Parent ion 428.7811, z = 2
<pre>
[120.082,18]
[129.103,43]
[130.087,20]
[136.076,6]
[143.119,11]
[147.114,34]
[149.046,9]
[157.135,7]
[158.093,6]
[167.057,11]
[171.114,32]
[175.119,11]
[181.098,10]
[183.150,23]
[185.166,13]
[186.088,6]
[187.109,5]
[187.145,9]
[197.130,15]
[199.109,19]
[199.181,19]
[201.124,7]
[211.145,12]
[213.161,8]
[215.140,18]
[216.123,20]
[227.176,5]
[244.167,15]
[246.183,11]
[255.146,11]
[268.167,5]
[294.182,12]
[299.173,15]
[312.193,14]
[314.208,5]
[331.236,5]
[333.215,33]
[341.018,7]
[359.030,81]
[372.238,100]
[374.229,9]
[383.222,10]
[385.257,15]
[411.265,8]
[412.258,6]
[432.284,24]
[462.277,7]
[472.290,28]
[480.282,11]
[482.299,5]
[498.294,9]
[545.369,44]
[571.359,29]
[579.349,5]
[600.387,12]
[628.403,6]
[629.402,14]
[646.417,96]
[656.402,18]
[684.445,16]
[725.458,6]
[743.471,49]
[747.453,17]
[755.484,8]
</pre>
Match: LPTLVSVK
Estimated confidence: 0.99
Modifications: none; Molecular formula: C40H73N9O11; Monoisotopic mass: 855.5430 Da; Observed mass: 855.548 Da; Order not fixed by the main ion series: none
Fragment assignments:
m/z 129.103: y1-H2O
m/z 130.087: y1-NH3
m/z 147.114: y1
m/z 171.114: int. PT-CO
m/z 181.098: int. PT-H2O
m/z 183.150: a2
m/z 185.166: int. LV-CO
m/z 187.109: int. VS
m/z 187.145: int. TL-CO
m/z 197.130: int. TL-H2O
m/z 199.109: int. PT
m/z 211.145: b2
m/z 213.161: int. LV
m/z 215.140: int. TL
m/z 246.183: y2
m/z 294.182: b3-H2O
m/z 312.193: b3
m/z 314.208: int. TLV
m/z 333.215: y3
m/z 372.238: y7++
m/z 411.265: int. PTLV
m/z 432.284: y4
m/z 498.294: int. PTLVS
m/z 545.369: y5
m/z 628.403: y6-H2O
m/z 646.417: y6
m/z 725.458: y7-H2O
m/z 743.471: y7

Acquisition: Sample from Arabidopsis thaliana. Digest: trypsin. The peptides were measured on Q Exactive.